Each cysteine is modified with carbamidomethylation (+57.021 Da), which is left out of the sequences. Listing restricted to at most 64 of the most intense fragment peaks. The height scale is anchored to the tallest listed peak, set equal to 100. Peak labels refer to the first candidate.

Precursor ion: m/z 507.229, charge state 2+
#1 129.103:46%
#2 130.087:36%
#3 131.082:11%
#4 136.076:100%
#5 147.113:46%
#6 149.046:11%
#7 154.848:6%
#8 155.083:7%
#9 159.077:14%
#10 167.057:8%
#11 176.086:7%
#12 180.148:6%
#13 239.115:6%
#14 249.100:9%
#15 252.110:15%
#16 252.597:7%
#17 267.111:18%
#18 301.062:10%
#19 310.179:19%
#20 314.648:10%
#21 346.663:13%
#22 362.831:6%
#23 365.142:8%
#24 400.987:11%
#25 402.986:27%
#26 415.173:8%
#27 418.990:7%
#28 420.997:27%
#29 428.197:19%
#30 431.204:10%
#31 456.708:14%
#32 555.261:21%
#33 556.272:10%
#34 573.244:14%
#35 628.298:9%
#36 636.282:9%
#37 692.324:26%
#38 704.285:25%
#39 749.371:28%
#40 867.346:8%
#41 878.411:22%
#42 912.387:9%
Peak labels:
- 147.113: y1+ +K
- 310.179: y2+ +Y
- 555.261: y4+ +NM
- 692.324: y5+ +H
- 346.663: y5++
- 428.197: y6++ +Y
- 456.708: y7++ +G
- 159.077: b2+ +TG
- 573.244: b5+ +YHN
- 704.285: b6+ +M
- 867.346: b7+ +Y
- 129.103: y1-H2O+
- 130.087: y1-NH3+
- 131.082: a2+
- 252.110: int HN
- 415.173: int YHN
- 136.076: imm(Y)
Call: TGYHNMYK - 99%
Modifications: none; Formula: C45H64N12O13S; Explained intensity: 60%; Bond coverage: 7 of 7

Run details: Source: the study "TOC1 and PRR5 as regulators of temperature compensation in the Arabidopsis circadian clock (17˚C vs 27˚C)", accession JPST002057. The sample was sourced from Arabidopsis thaliana. Digestion of the proteins employed trypsin. The fragmentation method was HCD, and the measurements were made on Orbitrap Exploris 480.